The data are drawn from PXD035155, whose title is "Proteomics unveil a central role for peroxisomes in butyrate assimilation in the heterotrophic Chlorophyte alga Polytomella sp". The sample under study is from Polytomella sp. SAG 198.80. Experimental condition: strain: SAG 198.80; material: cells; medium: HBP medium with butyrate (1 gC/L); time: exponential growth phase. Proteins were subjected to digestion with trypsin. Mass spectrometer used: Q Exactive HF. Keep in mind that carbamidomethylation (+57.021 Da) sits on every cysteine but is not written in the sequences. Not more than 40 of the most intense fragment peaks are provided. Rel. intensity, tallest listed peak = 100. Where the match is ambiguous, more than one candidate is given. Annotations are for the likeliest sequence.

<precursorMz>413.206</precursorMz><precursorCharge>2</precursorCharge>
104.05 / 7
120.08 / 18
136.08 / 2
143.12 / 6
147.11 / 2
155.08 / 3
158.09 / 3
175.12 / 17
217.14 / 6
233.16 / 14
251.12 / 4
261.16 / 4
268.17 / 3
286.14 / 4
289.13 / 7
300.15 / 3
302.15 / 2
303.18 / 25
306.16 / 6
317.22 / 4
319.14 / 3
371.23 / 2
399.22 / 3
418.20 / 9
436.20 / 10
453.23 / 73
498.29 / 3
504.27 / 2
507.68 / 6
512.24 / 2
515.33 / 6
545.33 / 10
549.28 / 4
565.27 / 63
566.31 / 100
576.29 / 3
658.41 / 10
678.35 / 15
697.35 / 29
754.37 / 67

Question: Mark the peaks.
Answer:
- 175.12: y(1)
- 306.16: y(2)
- 453.23: y(3)
- 566.31: y(4)
- 697.35: y(5)
- 754.37: y(6)
- 158.09: y(1)-NH3
- 289.13: y(2)-NH3
- 436.20: y(3)-NH3
- 549.28: y(4)-NH3
- 233.16: IF-CO internal
- 261.16: IF internal
- 302.15: GMI internal
- 104.05: imm(M)
- 120.08: imm(F)

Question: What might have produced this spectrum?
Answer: AGMIFMR (0.99)

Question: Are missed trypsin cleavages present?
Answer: Zero missed sites.

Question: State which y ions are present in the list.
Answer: y1, y2, y3, y4, y5 and y6.

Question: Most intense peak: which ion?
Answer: The m/z 566.31 peak is y(4), meaning the last 4 residues (IFMR), charge 1+.

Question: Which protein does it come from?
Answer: Serine hydroxymethyltransferase (PPAR00522_LOCUS6047, A0A7S0YGU1, Polytomella parva), residues 256 to 262; the same sequence is also encoded elsewhere (other genes: 1).